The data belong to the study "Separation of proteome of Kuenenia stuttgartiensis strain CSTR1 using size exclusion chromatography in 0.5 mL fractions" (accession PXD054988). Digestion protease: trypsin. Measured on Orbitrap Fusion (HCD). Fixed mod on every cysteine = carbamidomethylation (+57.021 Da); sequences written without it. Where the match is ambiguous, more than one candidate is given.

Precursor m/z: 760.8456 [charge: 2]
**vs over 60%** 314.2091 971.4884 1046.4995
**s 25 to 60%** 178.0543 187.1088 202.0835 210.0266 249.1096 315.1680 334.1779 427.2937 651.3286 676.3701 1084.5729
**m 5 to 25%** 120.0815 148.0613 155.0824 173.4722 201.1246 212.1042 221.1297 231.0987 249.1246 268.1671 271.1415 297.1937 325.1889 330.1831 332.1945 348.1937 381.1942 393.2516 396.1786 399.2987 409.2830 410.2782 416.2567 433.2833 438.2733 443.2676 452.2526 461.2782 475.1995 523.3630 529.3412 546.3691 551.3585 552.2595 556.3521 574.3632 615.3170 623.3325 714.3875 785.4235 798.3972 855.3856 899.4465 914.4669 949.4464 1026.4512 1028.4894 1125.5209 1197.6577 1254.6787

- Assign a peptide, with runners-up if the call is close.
  SNLCPPWGNVFTE (near certain, 99%)

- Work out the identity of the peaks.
  y9 1046.4995, b2 202.0835, b3 315.1680, y2 249.1096, internal PPWGNV 651.3286, internal PPWGN 552.2595, F immonium 120.0815, y9-H2O 1028.4894, b4 475.1995, y1 148.0613, internal VFT 348.1937, internal PPW 381.1942, internal VFT-H2O 330.1831, b10 1125.5209, y8 949.4464, internal GNV 271.1415, b7 855.3856, y2-H2O 231.0987, y3 396.1786, b9 1026.4512

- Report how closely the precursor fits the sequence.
  Calculated m/z 760.8456 implies an error of +0.1 ppm.